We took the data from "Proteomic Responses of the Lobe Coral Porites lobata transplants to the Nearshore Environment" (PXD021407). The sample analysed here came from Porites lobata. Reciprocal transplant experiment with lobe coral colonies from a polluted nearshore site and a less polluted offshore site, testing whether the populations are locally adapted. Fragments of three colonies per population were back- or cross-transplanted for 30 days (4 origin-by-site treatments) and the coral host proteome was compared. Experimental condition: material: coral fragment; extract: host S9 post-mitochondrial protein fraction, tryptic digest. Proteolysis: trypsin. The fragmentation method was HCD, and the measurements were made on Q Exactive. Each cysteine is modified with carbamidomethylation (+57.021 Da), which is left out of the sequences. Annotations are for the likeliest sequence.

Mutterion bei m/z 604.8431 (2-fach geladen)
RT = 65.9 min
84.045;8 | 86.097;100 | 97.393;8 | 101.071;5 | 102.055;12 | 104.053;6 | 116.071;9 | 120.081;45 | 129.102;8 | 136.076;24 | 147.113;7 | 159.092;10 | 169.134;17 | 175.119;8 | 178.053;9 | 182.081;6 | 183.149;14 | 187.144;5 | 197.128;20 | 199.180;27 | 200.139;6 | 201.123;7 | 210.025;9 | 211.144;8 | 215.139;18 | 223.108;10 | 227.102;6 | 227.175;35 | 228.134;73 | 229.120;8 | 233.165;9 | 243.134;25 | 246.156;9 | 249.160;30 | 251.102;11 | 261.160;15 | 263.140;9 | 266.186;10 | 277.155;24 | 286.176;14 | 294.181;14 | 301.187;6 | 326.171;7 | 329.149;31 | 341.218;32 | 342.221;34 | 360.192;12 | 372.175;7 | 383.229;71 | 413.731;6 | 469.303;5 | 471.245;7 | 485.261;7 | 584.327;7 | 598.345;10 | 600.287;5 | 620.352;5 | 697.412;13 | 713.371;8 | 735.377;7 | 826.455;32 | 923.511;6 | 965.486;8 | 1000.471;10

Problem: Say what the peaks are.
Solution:
86.097  imm(L/I)
383.229  y4
227.175  b2
826.455  b7
199.180  a2
286.176  y3
294.181  int. PPV
697.412  b6
102.055  imm(E)
598.345  b5
84.045  imm(E-H2O)
326.171  int. VEP
471.245  int. IEEV
372.175  int. IEE
485.261  int. IIEE
923.511  b8
469.303  b4

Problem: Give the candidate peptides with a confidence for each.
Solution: IIIEEVEPPVA
Confidence in the match: 99%
Alternative assignments: none found

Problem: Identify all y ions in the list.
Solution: y3 and y4.

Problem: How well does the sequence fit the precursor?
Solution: The calculated m/z is 604.8423, so the error is +1.4 ppm.